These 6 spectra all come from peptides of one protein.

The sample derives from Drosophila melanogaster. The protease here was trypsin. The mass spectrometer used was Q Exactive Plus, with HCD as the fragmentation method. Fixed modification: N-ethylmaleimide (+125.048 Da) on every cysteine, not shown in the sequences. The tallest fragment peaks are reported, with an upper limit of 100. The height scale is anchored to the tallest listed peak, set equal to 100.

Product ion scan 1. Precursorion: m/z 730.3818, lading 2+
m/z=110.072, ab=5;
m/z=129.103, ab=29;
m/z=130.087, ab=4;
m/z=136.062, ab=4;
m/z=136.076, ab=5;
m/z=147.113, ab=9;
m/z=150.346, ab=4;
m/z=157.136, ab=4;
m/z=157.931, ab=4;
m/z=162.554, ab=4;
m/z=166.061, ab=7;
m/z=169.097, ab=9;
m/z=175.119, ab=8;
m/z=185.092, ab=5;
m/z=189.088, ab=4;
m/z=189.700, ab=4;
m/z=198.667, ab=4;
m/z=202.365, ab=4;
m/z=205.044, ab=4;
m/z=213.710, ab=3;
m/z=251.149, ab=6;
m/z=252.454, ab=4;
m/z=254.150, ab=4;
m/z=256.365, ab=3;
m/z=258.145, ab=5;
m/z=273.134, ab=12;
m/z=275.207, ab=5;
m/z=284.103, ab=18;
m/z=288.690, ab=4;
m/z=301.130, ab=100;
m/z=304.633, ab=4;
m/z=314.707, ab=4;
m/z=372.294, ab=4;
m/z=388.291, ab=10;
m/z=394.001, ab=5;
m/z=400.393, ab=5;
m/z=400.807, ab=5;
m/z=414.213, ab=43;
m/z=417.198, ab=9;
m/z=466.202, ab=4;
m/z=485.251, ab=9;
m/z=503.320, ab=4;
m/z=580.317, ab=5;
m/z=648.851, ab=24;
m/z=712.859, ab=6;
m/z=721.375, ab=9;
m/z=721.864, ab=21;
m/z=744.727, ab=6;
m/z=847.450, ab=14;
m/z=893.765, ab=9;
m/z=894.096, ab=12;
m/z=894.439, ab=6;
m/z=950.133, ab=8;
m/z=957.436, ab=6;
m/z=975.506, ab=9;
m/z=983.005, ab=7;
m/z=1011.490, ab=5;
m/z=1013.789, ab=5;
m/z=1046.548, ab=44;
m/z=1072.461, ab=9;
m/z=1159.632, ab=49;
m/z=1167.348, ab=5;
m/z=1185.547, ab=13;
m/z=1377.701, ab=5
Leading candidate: YHIAQSQEDLKK 99%
Ion assignments:
y1 147.113
y2 275.207
y3 388.291
y4 503.320
y7 847.450
y8 975.506
y9 1046.548
y10 1159.632
y10++ 580.317
y11++ 648.851
b2 301.130
b3 414.213
b4 485.251
b8 957.436
b9 1072.461
b10 1185.547
y1-H2O 129.103
y1-NH3 130.087
a2 273.134
p-H2O++ 721.375
p-NH3++ 721.864
int. HI 251.149
imm. H 110.072
imm. Y 136.076

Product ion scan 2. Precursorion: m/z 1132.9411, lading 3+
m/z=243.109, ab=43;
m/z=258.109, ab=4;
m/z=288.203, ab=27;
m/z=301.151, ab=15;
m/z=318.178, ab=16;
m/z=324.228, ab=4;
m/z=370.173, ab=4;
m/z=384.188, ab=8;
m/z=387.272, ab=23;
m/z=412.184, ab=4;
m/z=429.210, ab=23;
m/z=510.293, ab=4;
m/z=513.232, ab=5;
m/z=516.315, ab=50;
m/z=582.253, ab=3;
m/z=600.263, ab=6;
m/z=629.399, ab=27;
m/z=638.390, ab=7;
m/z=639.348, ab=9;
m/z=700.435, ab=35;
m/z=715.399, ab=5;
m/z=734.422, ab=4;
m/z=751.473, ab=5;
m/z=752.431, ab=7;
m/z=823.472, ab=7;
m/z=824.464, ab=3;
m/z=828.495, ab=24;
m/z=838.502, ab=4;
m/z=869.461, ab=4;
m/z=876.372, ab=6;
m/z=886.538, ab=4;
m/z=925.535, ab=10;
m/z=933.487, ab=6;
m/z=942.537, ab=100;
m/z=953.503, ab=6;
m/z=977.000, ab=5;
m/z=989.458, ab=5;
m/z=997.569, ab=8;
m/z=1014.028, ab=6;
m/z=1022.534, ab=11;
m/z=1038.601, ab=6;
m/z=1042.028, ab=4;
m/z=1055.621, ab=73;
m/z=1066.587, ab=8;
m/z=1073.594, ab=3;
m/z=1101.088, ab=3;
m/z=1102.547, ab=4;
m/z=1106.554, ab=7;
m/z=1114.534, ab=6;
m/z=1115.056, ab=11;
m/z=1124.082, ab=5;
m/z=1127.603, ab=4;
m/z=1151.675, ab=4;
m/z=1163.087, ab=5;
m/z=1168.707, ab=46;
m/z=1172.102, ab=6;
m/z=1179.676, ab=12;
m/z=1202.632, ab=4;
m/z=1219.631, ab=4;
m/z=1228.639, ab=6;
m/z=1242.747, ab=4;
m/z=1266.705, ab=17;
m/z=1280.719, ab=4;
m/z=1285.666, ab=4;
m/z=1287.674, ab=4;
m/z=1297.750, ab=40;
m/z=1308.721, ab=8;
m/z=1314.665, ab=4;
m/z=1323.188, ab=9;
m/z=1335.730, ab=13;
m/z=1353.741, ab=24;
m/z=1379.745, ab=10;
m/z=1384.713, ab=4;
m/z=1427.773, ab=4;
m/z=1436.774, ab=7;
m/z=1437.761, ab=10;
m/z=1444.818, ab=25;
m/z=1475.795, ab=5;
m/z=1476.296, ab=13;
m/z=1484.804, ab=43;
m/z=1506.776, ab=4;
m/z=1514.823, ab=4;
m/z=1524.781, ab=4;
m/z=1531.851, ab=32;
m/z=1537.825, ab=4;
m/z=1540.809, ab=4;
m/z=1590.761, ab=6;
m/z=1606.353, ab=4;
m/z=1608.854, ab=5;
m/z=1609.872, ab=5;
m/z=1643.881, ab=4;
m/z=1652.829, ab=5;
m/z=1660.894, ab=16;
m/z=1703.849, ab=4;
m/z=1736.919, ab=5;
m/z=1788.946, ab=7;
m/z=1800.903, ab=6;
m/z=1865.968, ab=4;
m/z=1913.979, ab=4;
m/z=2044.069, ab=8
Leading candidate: SVNQPILADKLSSPSAQESFELLNQAIEVLR 99%
Ion assignments:
y2 288.203
y3 387.272
y4 516.315
y5 629.399
y6 700.435
y7 828.495
y8 942.537
y9 1055.621
y10 1168.707
y11 1297.750
y12 1444.818
y13 1531.851
y14 1660.894
y15 1788.946
y18 2044.069
y18++ 1022.534
y23++ 1287.674
y24++ 1323.188
y25++ 1379.745
y27++ 1484.804
b3 301.151
b4 429.210
b6 639.348
b7 752.431
b8 823.472
b10 1066.587
b11 1179.676
b12 1266.705
b13 1353.741
b15 1537.825
b16 1608.854
b17 1736.919
b18 1865.968
b18++ 933.487
b19++ 977.000
b21++ 1115.056
b26++ 1384.713
y9-NH3 1038.601
y10-NH3 1151.675
y11-NH3 1280.719
y13-NH3 1514.823
y18-NH3++ 1014.028
y27-H2O++ 1475.795
y27-NH3++ 1476.296
b4-NH3 412.184
b7-H2O 734.422
b13-H2O 1335.730
b20-NH3++ 1042.028
b22-NH3++ 1163.087
b23-NH3++ 1219.631
int. NQ 243.109
int. QE 258.109
int. PIL 324.228
int. PSAQ 384.188
int. PILAD 510.293
int. PSAQE 513.232
int. PSAQES 600.263
int. PILADK 638.390

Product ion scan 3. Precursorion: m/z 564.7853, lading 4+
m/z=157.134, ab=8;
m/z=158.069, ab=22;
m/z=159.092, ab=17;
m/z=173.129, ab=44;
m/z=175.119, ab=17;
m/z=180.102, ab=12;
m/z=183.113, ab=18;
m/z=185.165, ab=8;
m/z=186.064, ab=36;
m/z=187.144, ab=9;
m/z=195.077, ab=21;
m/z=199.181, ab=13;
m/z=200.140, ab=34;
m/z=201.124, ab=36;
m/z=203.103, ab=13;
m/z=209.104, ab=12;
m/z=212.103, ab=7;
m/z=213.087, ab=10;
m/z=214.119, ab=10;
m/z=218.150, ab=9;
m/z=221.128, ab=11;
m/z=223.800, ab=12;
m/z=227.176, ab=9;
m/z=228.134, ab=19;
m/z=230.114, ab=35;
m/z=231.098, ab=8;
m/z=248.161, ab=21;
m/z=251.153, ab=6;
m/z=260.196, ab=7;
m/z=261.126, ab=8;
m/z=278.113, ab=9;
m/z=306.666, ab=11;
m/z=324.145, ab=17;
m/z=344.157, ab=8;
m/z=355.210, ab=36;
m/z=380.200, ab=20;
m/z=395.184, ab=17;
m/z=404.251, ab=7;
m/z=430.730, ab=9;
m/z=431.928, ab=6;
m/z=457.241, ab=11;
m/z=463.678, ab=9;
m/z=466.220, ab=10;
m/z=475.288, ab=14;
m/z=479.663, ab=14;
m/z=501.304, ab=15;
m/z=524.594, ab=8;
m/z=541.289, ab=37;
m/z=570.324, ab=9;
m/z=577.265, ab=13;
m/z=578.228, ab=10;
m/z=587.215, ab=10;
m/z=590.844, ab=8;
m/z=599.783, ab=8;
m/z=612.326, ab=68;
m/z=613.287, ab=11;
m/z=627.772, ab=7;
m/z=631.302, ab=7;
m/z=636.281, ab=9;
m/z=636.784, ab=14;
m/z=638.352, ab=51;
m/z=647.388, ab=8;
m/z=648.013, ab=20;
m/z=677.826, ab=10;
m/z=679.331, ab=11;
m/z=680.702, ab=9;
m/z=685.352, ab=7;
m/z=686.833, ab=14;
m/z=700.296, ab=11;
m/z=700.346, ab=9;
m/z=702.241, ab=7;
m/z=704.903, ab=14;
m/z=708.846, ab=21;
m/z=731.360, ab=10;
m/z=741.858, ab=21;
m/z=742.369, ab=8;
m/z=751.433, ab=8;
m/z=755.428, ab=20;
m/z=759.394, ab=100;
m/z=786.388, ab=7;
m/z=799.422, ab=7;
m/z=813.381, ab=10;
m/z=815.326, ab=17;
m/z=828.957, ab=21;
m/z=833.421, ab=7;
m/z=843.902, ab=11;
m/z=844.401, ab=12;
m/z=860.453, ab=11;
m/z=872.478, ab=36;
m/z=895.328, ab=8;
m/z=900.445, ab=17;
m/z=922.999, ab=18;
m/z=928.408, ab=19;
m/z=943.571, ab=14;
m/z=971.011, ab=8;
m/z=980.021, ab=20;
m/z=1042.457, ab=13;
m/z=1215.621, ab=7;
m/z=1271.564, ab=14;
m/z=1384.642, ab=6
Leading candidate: TQNLLDCKDDLLFAWHAK 99%
Ion assignments:
y2 218.150
y3 355.210
y4 541.289
y5 612.326
y5++ 306.666
y6 759.394
y6++ 380.200
y7 872.478
y10 1215.621
y12++ 786.388
y12+++ 524.594
y13++ 843.902
y14++ 900.445
b2 230.114
b3 344.157
b4 457.241
b5 570.324
b6 685.352
b10 1271.564
b10++ 636.281
b11 1384.642
y2-H2O 200.140
y2-NH3 201.124
y6-NH3 742.369
b2-H2O 212.103
b2-NH3 213.087
b10-NH3++ 627.772
int. AWH 395.184
int. AWHA 466.220
int. DCKD 587.215
imm. W 159.092
b10++ M+1 636.784
y13++ M+1 844.401

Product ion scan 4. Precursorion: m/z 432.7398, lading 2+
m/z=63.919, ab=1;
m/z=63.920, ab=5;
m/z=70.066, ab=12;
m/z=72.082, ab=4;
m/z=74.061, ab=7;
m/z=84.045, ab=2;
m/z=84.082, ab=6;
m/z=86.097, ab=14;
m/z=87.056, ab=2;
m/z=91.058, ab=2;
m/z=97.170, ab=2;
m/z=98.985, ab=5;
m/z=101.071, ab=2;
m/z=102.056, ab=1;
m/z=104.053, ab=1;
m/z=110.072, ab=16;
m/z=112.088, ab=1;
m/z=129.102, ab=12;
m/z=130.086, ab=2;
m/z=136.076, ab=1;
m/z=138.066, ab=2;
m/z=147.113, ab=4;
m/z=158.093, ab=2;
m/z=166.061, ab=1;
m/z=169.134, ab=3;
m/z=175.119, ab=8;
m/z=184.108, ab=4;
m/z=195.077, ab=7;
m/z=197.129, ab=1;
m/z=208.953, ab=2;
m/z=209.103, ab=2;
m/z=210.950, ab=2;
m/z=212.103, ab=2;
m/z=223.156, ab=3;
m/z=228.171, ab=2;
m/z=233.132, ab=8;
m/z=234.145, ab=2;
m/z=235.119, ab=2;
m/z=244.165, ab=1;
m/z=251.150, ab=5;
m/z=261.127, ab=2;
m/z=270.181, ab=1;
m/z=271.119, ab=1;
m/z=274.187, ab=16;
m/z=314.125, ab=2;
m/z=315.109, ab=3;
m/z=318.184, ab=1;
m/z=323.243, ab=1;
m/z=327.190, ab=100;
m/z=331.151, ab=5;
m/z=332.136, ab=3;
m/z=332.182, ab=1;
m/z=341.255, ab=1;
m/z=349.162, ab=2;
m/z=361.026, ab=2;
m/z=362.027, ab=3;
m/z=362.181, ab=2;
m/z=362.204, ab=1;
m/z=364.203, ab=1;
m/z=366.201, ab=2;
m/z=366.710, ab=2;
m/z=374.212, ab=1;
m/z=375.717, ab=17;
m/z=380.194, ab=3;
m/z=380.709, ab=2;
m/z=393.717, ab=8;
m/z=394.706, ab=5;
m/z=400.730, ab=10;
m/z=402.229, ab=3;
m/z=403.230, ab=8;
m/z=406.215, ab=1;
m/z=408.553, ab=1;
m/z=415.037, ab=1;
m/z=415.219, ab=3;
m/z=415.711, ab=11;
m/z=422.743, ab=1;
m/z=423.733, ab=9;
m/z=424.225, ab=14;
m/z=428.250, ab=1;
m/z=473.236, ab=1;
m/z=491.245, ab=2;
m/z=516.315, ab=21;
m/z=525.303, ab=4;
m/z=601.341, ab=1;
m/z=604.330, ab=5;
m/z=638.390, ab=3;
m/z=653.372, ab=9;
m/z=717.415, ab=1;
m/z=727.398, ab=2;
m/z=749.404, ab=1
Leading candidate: NPHLEVR 99%
Ion assignments:
y1 175.119
y2 274.187
y3 403.230
y4 516.315
y5 653.372
y5++ 327.190
y6++ 375.717
b2 212.103
b3 349.162
y1-NH3 158.093
y5-H2O++ 318.184
y6-H2O++ 366.710
b2-NH3 195.077
b3-H2O 331.151
b3-NH3 332.136
a1 87.056
a2 184.108
p-H2O++ 423.733
p-NH3++ 424.225
int. HL-CO 223.156
int. PH 235.119
int. HL 251.150
int. HLE-H2O 362.181
int. HLE 380.194
imm. P 70.066
imm. V 72.082
imm. E-H2O 84.045
imm. L/I 86.097
imm. E 102.056
imm. H 110.072
imm. R-NH3 112.088

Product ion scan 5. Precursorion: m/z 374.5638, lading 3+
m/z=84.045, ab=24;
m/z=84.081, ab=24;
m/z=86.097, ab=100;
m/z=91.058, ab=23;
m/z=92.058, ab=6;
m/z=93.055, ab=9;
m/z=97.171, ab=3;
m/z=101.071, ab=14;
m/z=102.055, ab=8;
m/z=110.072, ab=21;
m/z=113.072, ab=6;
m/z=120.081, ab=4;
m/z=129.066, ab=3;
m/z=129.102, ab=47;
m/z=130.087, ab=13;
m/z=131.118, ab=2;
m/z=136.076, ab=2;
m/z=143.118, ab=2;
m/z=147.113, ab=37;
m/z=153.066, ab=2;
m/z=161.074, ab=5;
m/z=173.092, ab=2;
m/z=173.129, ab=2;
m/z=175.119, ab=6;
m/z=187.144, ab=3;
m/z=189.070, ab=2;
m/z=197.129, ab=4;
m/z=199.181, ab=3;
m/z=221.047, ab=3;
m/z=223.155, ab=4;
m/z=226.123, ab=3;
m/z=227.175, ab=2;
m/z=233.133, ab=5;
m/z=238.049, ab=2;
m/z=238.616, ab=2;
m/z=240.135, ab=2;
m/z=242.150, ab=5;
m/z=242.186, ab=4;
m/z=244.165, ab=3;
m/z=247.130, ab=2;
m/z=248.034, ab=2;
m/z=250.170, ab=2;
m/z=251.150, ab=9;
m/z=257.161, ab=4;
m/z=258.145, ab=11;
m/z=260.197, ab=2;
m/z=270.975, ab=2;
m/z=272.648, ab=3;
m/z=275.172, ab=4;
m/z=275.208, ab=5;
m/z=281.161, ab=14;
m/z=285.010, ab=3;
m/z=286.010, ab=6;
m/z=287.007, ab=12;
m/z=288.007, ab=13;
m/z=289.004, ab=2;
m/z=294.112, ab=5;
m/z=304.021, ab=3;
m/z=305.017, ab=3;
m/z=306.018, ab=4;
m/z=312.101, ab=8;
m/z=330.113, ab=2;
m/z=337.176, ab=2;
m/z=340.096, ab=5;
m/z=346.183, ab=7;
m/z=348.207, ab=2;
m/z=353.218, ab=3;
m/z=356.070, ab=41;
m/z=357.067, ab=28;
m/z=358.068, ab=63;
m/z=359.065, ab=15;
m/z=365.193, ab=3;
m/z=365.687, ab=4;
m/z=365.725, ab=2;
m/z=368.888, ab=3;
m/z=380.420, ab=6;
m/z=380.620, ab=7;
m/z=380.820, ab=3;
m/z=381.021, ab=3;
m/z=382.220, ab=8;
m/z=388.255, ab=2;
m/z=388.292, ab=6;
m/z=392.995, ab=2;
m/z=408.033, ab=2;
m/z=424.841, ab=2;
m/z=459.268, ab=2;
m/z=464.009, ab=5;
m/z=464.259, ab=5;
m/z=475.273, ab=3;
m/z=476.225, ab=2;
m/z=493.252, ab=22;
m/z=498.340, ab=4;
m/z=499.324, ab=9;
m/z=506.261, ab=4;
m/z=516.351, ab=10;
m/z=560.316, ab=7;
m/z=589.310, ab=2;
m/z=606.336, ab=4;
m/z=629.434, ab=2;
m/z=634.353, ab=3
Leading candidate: HINQIQLKK 99%
Ion assignments:
y1 147.113
y2 275.208
y3 388.292
y4 516.351
y5 629.434
b2 251.150
b3 365.193
b4 493.252
b4++ 247.130
b5 606.336
y1-H2O 129.102
y1-NH3 130.087
y4-H2O 498.340
y4-NH3 499.324
b4-NH3 476.225
b4-NH3++ 238.616
b5-NH3 589.310
a2 223.155
p-NH3+++ 368.888
imm. Q-NH3 84.045
imm. K-NH3 84.081
imm. L/I 86.097
imm. Q 101.071
imm. H 110.072

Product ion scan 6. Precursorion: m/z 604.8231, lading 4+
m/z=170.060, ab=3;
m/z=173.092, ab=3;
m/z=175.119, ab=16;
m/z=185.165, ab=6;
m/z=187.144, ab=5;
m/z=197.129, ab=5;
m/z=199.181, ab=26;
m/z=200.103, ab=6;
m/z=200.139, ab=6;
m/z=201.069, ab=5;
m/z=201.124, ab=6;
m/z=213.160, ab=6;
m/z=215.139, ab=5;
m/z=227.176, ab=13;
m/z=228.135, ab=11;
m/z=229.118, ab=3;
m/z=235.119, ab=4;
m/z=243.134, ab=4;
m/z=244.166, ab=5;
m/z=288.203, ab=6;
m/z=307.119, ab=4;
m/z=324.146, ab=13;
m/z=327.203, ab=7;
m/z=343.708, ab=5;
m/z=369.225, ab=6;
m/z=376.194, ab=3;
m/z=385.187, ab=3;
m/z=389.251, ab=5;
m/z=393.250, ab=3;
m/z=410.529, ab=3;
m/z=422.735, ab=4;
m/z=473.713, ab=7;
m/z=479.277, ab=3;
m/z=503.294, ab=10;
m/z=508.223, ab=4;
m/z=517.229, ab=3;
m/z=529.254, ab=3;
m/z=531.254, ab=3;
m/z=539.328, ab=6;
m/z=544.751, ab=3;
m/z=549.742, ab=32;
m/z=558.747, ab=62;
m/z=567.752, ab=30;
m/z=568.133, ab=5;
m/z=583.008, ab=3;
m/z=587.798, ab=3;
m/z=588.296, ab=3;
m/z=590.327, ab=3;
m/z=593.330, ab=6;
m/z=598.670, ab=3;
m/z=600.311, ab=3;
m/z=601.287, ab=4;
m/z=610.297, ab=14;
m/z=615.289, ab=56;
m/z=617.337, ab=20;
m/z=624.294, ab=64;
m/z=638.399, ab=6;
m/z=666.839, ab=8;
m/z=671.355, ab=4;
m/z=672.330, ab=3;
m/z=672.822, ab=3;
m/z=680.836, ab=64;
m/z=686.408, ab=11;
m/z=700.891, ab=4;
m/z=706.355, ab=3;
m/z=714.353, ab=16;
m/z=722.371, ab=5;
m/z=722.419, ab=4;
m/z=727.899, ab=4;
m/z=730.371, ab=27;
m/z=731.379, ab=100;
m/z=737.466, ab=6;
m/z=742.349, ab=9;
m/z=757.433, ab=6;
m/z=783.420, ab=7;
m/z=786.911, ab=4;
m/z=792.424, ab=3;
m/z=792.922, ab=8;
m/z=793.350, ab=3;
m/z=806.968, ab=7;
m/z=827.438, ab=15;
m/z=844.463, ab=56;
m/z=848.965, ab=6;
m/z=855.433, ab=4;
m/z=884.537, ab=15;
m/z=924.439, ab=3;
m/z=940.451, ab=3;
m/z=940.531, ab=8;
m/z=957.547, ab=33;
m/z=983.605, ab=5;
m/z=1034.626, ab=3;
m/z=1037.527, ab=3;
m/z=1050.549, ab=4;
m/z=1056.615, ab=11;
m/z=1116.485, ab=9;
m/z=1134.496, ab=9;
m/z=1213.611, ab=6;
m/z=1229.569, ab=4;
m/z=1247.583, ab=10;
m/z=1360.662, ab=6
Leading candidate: WHPHSVSDSTLLVLLNNNTIR 99%
Ion assignments:
y1 175.119
y2 288.203
y3 389.251
y4 503.294
y5 617.337
y6 731.379
y7 844.463
y7++ 422.735
y8 957.547
y8++ 479.277
y9 1056.615
b2 324.146
b8++ 473.713
b9++ 517.229
b10 1134.496
b10++ 567.752
b11 1247.583
b11++ 624.294
b12 1360.662
b12++ 680.836
b13++ 730.371
b14++ 786.911
y6-NH3 714.353
y7-NH3 827.438
b9-H2O++ 508.223
b10-H2O 1116.485
b10-H2O++ 558.747
b11-H2O 1229.569
b11-H2O++ 615.289
int. LV-CO 185.165
int. TL-CO 187.144
int. TL-H2O 197.129
int. LL-CO 199.181
int. LN-CO 200.139
int. LV 213.160
int. TL 215.139
int. LL 227.176
int. LN 228.135
int. HP 235.119

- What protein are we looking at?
  Nuclear pore complex protein Nup88 (mbo, Q9GYU8).

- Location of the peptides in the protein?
  TQNLLDCKDDLLFAWHAK (28-45), NPHLEVR (136-142), WHPHSVSDSTLLVLLNNNTIR (146-166), SVNQPILADKLSSPSAQESFELLNQAIEVLR (503-533), HINQIQLKK (550-558), YHIAQSQEDLKK (651-662).

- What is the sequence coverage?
  The covered part amounts to 98 of 702 residues (14%).